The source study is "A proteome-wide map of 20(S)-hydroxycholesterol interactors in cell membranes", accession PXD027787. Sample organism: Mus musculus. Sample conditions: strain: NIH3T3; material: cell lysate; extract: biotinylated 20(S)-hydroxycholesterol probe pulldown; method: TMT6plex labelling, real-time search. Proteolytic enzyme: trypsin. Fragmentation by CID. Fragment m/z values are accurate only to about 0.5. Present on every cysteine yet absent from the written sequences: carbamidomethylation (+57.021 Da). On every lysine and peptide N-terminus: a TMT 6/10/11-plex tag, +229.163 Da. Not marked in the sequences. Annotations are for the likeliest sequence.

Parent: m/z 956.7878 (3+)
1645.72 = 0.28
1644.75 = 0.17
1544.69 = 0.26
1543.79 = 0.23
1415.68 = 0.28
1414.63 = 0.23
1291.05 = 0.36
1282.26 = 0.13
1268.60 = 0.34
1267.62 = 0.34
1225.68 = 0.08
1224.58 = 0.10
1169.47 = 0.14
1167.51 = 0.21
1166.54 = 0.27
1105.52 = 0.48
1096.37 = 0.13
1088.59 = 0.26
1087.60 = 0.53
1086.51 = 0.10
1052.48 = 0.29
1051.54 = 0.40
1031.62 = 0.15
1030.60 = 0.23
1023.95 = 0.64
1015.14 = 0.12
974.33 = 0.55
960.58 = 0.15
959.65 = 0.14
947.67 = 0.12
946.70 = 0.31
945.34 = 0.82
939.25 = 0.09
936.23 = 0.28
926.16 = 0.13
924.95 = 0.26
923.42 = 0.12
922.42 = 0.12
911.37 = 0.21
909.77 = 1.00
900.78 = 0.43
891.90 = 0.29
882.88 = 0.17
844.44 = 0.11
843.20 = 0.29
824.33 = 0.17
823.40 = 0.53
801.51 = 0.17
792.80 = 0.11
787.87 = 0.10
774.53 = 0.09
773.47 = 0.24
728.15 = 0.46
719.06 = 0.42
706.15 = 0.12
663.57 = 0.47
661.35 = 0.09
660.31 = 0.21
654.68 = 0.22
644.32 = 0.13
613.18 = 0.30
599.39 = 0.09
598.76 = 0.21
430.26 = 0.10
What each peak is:
m/z 909.77: b15²⁺
m/z 1023.95: b17²⁺
m/z 974.33: b16²⁺
m/z 823.40: y6
m/z 1087.60: b9
m/z 1105.52: b18²⁺
m/z 663.57: b11²⁺
m/z 728.15: b12²⁺
m/z 719.06: b12-H2O²⁺
m/z 1051.54: y8
m/z 1291.05: b21²⁺
m/z 1267.62: y10
m/z 1268.60: y10 isotope
m/z 1052.48: y8 isotope
m/z 843.20: b14-H2O²⁺
m/z 1166.54: y9
m/z 1544.69: y12 isotope
m/z 1088.59: b9 isotope
m/z 773.47: b5
m/z 1543.79: y12
m/z 1414.63: y11
m/z 1030.60: b8
m/z 1167.51: y9 isotope
m/z 660.31: y5
m/z 1644.75: y13
m/z 801.51: b13²⁺
m/z 824.33: y6 isotope
m/z 1031.62: b8 isotope
m/z 959.65: b7
m/z 1169.47: b19²⁺
m/z 644.32: b4
m/z 922.42: y7
m/z 1224.58: b10
m/z 430.26: b2
m/z 661.35: y5 isotope
m/z 774.53: b5 isotope
m/z 1225.68: b10 isotope
Interpretation: SLLTEADAGHTEFTDEVYQNENR, probability 99%
Elemental formula: C119[13C]4H187N32[15N]O46
Calculated mass: 2867.3412 Da
Error: +0.1 ppm
Share of listed intensity explained: 66%
Protein match: Myoferlin (Myof, Q69ZN7)
Taxon: Mus musculus
Observed mass: 2867.342 Da
Residues the ladder does not order: S1-L2, L3-T4, A6-D7, N20-E21, N22-R23